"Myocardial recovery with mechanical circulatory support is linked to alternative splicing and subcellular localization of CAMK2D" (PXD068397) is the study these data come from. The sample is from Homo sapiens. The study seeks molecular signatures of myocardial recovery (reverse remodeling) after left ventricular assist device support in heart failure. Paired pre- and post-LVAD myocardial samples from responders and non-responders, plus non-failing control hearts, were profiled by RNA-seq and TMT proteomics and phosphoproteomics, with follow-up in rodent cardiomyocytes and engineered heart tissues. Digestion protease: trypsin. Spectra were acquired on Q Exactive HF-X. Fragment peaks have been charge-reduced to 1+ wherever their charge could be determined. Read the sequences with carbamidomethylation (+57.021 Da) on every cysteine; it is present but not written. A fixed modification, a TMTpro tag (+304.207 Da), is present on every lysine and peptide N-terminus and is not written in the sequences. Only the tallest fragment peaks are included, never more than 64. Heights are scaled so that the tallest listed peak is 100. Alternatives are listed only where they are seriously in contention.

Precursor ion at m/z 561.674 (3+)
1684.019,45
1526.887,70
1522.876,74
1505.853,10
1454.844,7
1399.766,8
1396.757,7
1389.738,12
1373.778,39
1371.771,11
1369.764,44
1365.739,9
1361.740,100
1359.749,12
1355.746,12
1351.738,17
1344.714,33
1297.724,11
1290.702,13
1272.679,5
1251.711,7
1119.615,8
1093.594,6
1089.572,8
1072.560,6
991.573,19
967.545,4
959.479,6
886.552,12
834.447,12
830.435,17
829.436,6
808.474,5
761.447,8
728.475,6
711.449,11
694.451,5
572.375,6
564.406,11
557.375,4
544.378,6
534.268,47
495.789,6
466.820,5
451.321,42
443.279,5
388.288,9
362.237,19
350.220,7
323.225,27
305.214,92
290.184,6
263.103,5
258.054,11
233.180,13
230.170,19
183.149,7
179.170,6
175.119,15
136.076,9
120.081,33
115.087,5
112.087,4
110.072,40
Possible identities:
- GPIRFDEIK	90%
Modifications: only the fixed ones
Chemical formula: C65[13C]14H129N15[15N]4O20
Matched intensity: 22%
Taxon: Homo sapiens
Measured neutral mass: 1682.000 Da
Order not shown by the fragments: P2-I3
Ion assignments:
451.321,y(1)
564.406,y(2)
808.474,y(4)
362.237,b(1)
572.375,b(3)
728.475,b(4)
495.789,b(6)²⁺
1119.615,b(7)
711.449,b(4)-NH3
544.378,a(3)
112.087,R-NH3 immonium
120.081,F immonium
305.214,cleaved tag